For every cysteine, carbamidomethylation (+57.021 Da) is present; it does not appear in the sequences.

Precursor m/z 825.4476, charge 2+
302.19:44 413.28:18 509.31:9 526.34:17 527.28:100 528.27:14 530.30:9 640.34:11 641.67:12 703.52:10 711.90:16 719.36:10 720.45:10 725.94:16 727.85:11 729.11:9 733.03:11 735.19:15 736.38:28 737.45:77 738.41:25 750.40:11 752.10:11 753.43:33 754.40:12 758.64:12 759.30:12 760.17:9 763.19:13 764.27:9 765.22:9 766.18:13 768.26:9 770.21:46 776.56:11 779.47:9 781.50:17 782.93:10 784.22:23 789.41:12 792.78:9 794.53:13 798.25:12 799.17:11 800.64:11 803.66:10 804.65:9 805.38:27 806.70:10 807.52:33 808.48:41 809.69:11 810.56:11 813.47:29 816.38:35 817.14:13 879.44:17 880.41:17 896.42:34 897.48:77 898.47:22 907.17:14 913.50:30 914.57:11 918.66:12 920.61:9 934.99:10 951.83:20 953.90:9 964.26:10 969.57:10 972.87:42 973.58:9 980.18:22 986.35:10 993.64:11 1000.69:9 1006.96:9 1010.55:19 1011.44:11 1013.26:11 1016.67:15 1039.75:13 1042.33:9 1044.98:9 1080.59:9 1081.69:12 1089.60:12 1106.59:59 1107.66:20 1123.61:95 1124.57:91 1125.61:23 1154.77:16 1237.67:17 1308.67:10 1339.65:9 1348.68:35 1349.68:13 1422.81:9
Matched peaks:
m/z 302.19: y2
m/z 413.28: b4 or y3-NH3
m/z 509.31: b5-NH3 or y4-H2O
m/z 526.34: b5
m/z 527.28: y4
m/z 528.27: y4 M+1
m/z 640.34: b6 or y5
m/z 711.90: y12^2+
m/z 736.38: b7-NH3
m/z 737.45: y6
m/z 738.41: y6 M+1
m/z 753.43: b7
m/z 754.40: b7 M+1
m/z 816.38: precursor-H2O^2+
m/z 896.42: b8-NH3
m/z 897.48: y7
m/z 898.47: y7 M+1
m/z 913.50: b8
m/z 914.57: b8 M+1
m/z 1010.55: y8 or b9
m/z 1123.61: b10
m/z 1124.57: y9
m/z 1125.61: y9 M+1
m/z 1237.67: y10
m/z 1308.67: y11
m/z 1348.68: b12
m/z 1349.68: b12 M+1
m/z 1422.81: y12
Putative peptide: NLNAINLCPLPKPW [0.99]
PTMs: only the fixed ones
Calculated mass: 1648.8759 Da
Error: +2.9 ppm
Protein: Fructose-bisphosphate aldolase B (ALDOB, P05062)
Residues: 283-296
Organism: Homo sapiens
Residues whose order the peaks leave open: N1-L2, N6-L7, P9-L10, P11-K12, P13-W14

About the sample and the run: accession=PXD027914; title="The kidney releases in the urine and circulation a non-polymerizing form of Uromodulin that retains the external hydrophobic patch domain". In terms of species, the sample is from Homo sapiens. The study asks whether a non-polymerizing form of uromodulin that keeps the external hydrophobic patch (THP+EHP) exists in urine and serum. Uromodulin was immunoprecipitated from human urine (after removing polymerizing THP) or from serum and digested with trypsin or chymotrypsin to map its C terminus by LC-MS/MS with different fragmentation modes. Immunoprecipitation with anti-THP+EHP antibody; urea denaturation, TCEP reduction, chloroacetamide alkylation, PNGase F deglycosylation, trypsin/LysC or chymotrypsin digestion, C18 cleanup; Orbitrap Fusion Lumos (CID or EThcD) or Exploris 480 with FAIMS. Experimental condition: method: Orbitrap Fusion Lumos, chymotrypsin digest, CID. Proteins were subjected to digestion with chymotrypsin. Precursors were fragmented using CID. The fragment scans are low resolution (about ±0.5 m/z).